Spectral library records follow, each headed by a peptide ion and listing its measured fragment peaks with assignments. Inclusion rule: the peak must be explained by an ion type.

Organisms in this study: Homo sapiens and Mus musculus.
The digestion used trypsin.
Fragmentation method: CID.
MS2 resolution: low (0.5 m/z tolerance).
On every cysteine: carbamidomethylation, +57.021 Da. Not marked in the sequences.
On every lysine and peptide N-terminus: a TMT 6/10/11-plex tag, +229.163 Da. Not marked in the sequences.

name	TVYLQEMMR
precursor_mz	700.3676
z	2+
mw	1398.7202
mz = 331.2, height = 251, ion = b1
mz = 437.2, height = 656, ion = y3
mz = 593.3, height = 643, ion = b3
mz = 678.3, height = 578, ion = a4
mz = 691.5, height = 999, ion = p-H2O++
mz = 807.2, height = 397, ion = y6
mz = 834.6, height = 484, ion = b5
mz = 963.6, height = 772, ion = b6
mz = 970.4, height = 472, ion = y7
mz = 1069.4, height = 889, ion = y8
mz = 1094.6, height = 503, ion = b7
$$$$
Estimated confidence: very high